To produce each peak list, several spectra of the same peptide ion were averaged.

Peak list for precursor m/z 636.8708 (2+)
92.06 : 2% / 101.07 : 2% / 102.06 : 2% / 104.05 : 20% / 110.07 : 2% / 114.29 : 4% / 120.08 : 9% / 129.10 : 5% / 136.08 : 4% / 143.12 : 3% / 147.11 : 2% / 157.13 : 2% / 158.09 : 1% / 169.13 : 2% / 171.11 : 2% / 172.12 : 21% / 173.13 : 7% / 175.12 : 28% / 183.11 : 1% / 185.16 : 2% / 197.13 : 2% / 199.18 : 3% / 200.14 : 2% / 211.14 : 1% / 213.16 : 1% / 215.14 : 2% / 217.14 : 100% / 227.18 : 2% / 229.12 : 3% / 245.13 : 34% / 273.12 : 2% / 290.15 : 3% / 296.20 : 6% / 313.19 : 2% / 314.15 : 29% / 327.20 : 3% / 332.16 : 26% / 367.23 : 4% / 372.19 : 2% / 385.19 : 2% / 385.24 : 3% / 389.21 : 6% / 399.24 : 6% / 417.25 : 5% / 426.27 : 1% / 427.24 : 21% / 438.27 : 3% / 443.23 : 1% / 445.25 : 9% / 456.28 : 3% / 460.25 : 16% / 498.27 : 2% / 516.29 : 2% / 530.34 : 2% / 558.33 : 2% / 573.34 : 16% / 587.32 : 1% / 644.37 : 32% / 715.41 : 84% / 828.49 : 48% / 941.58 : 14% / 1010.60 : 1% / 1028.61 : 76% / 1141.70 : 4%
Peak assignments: y(1) +R = 175.12, y(2) +D = 290.15, y(3) +V = 389.21, y(4) +A = 460.25, y(5) +L = 573.34, y(6) +A = 644.37, y(7) +A = 715.41, y(8) +I = 828.49, y(9) +L = 941.58, y(10) +S = 1028.61, y(11) +I = 1141.70, b(2) +MI = 245.13, b(3) +S = 332.16, b(4) +L = 445.25, b(5) +I = 558.33, y(1)-NH3 = 158.09, y(2)-NH3 = 273.12, y(3)-NH3 = 372.19, y(4)-NH3 = 443.23, y(10)-H2O = 1010.60, b(3)-H2O = 314.15, b(4)-H2O = 427.24, a(2) = 217.14, a(4) = 417.25, a(5) = 530.34, int AV-CO = 143.12, int AV = 171.11, int LI-CO = 199.18, int LI = 227.18, int AALA = 327.20, int SLIA = 385.24, immonium M = 104.05
Top candidate: MISLIAALAVDR
Conf.: confident
Could also be: none found
Modified residues: none; From protein: Dihydrofolate reductase (folA, P0ABQ4); Residues: 1-12; Protein's organism: Escherichia coli; Stretches of unproven order: none

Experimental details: The sample was taken from Escherichia coli. Peptides were fragmented with HCD.